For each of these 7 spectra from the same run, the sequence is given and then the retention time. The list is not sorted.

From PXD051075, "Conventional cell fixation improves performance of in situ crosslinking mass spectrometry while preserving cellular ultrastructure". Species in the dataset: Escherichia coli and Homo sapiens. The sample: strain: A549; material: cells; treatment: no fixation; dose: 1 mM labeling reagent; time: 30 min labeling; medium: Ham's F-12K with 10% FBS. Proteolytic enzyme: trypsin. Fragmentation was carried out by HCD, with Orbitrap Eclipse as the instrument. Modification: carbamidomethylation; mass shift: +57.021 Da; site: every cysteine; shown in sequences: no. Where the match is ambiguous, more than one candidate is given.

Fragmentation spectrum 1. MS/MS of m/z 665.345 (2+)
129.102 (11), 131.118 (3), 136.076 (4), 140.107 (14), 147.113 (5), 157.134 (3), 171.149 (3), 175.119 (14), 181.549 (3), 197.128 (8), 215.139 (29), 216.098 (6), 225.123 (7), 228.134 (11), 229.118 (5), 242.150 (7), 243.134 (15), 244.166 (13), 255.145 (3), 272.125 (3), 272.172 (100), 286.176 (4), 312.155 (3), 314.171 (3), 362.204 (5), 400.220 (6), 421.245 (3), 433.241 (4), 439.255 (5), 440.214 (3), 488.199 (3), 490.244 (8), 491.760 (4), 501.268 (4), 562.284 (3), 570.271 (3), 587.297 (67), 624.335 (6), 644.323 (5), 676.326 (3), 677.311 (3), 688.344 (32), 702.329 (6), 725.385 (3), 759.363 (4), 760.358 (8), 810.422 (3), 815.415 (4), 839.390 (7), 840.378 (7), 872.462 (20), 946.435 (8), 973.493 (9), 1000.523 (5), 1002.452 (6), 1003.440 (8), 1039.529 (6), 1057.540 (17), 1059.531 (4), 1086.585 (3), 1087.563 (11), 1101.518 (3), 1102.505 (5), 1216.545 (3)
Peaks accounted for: 175.119 y1+ | 490.244 y4+ | 587.297 y5+ | 688.344 y6+ | 872.462 y7+ | 1000.523 y8+ | 1087.563 y9+ | 243.134 b2+ | 570.271 y5-NH3+ | 491.760 y8-H2O++ | 225.123 b2-H2O+ | 312.155 b3-H2O+ | 440.214 b4-H2O+ | 624.335 b5-H2O+ | 725.385 b6-H2O+ | 215.139 a2+ | 400.220 internal SQK(prop) | 501.268 internal SQK(prop)T
Candidate: ELSQK(prop)TPPSMR
Assignment confidence: fairly high
Competing matches: none close
Elution time: 63.8 minutes

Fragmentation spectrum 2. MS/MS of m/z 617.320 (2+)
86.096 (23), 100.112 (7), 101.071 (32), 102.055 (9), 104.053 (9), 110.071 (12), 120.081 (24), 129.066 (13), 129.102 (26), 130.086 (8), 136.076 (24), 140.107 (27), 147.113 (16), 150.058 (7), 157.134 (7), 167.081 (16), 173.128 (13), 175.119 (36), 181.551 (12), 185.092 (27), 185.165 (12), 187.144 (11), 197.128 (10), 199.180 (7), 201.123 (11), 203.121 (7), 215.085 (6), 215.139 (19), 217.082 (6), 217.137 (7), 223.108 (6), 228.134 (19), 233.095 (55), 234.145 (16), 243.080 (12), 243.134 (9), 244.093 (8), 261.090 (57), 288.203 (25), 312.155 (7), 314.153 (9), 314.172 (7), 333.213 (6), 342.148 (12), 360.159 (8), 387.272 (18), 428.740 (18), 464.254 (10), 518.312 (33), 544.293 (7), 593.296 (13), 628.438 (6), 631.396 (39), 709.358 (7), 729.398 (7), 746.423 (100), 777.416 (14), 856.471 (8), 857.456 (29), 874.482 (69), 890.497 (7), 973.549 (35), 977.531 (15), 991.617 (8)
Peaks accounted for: 175.119 y1+ | 288.203 y2+ | 387.272 y3+ | 518.312 y4+ | 631.396 y5+ | 746.423 y6+ | 874.482 y7+ | 973.549 y8+ | 261.090 b2+ | 360.159 b3+ | 729.398 y6-NH3+ | 857.456 y7-NH3+ | 243.080 b2-H2O+ | 342.148 b3-H2O+ | 102.055 a1+ | 233.095 a2+ | 228.134 internal VQ | 244.093 internal QN(deam) | 86.096 Imm-L/I | 101.071 Imm-Q | 104.053 Imm-M
Candidate: EMVQN(deam)LMVLR
Assignment confidence: high
Competing matches: none close
Elution time: 112.9 minutes

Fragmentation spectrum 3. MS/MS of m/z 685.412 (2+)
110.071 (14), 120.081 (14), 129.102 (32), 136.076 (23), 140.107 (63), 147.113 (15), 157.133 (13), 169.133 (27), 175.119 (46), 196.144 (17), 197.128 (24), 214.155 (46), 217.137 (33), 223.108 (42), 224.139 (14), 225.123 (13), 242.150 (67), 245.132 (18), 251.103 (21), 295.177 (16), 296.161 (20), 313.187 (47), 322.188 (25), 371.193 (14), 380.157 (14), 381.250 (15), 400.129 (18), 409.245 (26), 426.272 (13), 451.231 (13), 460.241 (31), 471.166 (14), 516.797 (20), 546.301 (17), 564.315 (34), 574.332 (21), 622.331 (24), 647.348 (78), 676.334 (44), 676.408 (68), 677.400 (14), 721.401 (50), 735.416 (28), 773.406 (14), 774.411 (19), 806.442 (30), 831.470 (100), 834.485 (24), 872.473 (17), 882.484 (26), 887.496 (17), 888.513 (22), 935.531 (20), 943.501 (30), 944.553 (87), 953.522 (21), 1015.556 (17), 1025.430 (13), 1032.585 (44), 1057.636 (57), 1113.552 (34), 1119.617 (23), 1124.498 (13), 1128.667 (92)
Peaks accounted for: 175.119 y1+ | 546.301 y5+ | 647.348 y6+ | 831.470 y7+ | 944.553 y8+ | 1057.636 y9+ | 1128.667 y10+ | 242.150 b2+ | 313.187 b3+ | 426.272 b4+ | 224.139 b2-H2O+ | 225.123 b2-NH3+ | 295.177 b3-H2O+ | 296.161 b3-NH3+ | 409.245 b4-NH3+ | 214.155 a2+ | 676.408 p-H2O++
Candidate: QLALLK(prop)TNSAVR
Assignment confidence: fairly high
Competing matches: none close
Elution time: 93.7 minutes

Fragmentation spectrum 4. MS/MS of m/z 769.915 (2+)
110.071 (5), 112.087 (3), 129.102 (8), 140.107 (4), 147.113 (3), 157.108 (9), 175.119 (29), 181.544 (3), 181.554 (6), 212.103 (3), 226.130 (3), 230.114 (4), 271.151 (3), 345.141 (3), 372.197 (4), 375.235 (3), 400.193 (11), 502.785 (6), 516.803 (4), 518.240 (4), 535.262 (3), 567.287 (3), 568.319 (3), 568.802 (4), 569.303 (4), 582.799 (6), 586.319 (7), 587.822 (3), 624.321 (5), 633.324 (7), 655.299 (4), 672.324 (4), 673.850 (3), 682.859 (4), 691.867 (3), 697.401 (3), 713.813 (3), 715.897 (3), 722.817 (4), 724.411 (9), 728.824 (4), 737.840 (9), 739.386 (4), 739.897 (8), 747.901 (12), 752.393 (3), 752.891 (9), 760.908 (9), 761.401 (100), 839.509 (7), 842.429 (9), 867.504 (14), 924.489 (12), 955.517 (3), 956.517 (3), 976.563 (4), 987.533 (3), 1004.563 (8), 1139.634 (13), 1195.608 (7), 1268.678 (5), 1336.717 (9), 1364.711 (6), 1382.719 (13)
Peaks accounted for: 175.119 y1+ | 375.235 y3+ | 535.262 y4+ | 672.324 y5+ | 842.429 y7+ | 955.517 y8+ | 1139.634 y9+ | 1268.678 y10+ | 1382.719 y11+ | 691.867 y11++ | 271.151 b2+ | 400.193 b3+ | 697.401 b5+ | 867.504 b7+ | 1004.563 b8+ | 502.785 b8++ | 582.799 b9++ | 633.324 b10++ | 1364.711 b11+ | 682.859 b11++ | 157.108 y1-H2O+ | 518.240 y4-NH3+ | 655.299 y5-NH3+ | 567.287 b4-NH3+ | 987.533 b8-NH3+ | 624.321 b10-H2O++ | 673.850 b11-H2O++ | 372.197 a3+ | 839.509 a7+ | 976.563 a8+ | 1336.717 a11+ | 760.908 p-H2O++ | 761.401 p-NH3++ | 110.071 Imm-H | 112.087 Imm-R-NH3 | 956.517 y8+ isotope
Candidate: RNEK(prop)IAVHCTVR
Assignment confidence: fairly high
Competing matches: none close
Elution time: 30.1 minutes

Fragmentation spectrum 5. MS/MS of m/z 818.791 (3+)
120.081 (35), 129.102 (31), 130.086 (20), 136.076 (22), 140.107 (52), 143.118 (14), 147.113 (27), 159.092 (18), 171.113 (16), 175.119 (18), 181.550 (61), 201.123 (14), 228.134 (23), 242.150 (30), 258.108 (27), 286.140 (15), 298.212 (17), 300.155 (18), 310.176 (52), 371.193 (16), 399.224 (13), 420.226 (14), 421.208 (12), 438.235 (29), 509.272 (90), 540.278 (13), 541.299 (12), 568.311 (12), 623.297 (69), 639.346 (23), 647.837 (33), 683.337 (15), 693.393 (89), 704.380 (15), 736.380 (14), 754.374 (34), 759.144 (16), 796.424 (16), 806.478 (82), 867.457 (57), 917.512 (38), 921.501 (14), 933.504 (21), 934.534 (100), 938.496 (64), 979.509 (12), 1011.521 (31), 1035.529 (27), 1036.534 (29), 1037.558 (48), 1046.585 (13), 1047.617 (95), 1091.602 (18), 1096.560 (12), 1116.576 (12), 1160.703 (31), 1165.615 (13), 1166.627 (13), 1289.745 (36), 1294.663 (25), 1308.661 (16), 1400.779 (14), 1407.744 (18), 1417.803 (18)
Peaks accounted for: 147.113 y1+ | 310.176 y2+ | 438.235 y3+ | 509.272 y4+ | 693.393 y5+ | 806.478 y6+ | 934.534 y7+ | 1047.617 y8+ | 1160.703 y9+ | 1289.745 y10+ | 1417.803 y11+ | 540.278 b5+ | 639.346 b6+ | 754.374 b7+ | 867.457 b8+ | 938.496 b9+ | 1037.558 b10+ | 1165.615 b11+ | 1294.663 b12+ | 647.837 b12++ | 1407.744 b13+ | 704.380 b13++ | 129.102 y1-H2O+ | 130.086 y1-NH3+ | 420.226 y3-H2O+ | 421.208 y3-NH3+ | 917.512 y7-NH3+ | 1400.779 y11-NH3+ | 143.118 internal AV-CO | 171.113 internal AV | 228.134 internal QV | 242.150 internal LQ | 258.108 internal QE | 298.212 internal LK(prop) | 300.155 internal DIA | 371.193 internal QEL | 399.224 internal VDIA | 568.311 internal PKDQV | 683.337 internal PKDQVD | 136.076 Imm-Y | 1166.627 b11+ isotope
Candidate: APKDQVDIAVQELLQLK(prop)AQYK
Assignment confidence: fairly high
Competing matches: none close
Elution time: 197.6 minutes

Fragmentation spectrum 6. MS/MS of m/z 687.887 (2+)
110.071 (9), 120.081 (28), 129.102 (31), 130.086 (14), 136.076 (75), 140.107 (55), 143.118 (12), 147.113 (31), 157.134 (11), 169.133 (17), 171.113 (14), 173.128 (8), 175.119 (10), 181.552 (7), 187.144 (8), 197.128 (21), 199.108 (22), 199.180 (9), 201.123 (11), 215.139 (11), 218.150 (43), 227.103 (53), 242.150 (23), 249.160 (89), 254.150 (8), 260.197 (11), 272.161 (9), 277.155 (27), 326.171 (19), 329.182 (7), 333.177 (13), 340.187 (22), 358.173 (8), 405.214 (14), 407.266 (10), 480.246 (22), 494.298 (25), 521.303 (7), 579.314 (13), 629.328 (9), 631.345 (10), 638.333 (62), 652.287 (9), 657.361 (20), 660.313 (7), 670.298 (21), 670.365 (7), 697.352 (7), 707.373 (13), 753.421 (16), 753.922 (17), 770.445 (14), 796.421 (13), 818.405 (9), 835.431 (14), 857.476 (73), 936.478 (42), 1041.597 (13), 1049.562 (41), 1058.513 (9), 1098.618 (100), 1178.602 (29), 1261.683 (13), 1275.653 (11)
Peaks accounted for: 147.113 y1+ | 260.197 y2+ | 407.266 y3+ | 494.298 y4+ | 657.361 y5+ | 329.182 y5++ | 770.445 y6+ | 857.476 y7+ | 1041.597 y8+ | 521.303 y8++ | 1098.618 y9+ | 1261.683 y10+ | 631.345 y10++ | 277.155 b2+ | 129.102 y1-H2O+ | 130.086 y1-NH3+ | 753.421 y6-NH3+ | 249.160 a2+ | 173.128 internal SL-CO | 201.123 internal SL | 242.150 internal GK(prop) | 254.150 internal K(prop)S-H2O | 272.161 internal K(prop)S | 405.214 internal YGK(prop) | 120.081 Imm-F | 136.076 Imm-Y
Candidate: LYGK(prop)SLYSFIK
Assignment confidence: fairly high
Competing matches: none close
Elution time: 140.7 minutes

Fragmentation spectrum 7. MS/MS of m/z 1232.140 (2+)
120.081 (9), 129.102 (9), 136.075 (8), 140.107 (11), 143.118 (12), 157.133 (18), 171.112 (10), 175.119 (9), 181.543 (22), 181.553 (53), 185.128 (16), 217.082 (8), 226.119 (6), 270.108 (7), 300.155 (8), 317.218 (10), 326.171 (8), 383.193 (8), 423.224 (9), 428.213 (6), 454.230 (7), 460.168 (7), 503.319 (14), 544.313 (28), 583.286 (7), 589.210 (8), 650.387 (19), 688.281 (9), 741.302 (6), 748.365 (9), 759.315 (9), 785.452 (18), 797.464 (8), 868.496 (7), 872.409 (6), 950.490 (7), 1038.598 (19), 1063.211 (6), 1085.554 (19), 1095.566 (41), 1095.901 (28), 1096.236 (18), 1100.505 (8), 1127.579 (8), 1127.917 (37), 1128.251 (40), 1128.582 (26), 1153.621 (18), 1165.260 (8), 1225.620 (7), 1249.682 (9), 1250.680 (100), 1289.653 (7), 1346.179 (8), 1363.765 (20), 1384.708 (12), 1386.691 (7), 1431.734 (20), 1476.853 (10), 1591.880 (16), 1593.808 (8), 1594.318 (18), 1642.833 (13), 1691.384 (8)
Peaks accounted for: 317.218 y3+ | 503.319 y5+ | 650.387 y6+ | 797.464 y7+ | 868.496 y8+ | 1038.598 y10+ | 1153.621 y11+ | 1250.680 y12+ | 1363.765 y13+ | 1476.853 y14+ | 1591.880 y15+ | 171.112 b2+ | 300.155 b3+ | 428.213 b5+ | 759.315 b8+ | 872.409 b9+ | 1100.505 b11+ | 129.102 y1-H2O+ | 741.302 b8-H2O+ | 143.118 a2+ | 270.108 internal PN(deam)G | 326.171 internal LPN(deam) | 383.193 internal LPN(deam)G | 454.230 internal PN(deam)GLA | 120.081 Imm-F
Candidate: GIEAGSEDIDILPN(deam)GLAFFSVGLK
Assignment confidence: high
Competing matches: none close
Elution time: 204.4 minutes